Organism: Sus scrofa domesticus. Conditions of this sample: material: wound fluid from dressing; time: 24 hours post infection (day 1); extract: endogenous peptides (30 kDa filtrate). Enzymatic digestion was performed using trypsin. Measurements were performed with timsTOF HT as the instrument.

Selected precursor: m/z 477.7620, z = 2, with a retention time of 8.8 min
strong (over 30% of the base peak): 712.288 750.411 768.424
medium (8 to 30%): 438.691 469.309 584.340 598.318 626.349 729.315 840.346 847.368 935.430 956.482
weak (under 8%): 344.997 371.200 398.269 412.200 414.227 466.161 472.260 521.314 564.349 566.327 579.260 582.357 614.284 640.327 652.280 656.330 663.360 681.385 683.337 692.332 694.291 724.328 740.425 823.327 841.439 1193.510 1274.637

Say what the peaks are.
* 768.424 = b8
* 750.411 = b8-H2O
* 584.340 = b6
* 469.309 = b5
* 566.327 = b6-H2O
* 740.425 = a8
* 398.269 = b4
* 841.439 = y9
* 656.330 = y7
* 681.385 = b7

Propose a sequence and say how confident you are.
LGKVADPSPA
P(correct): 0.99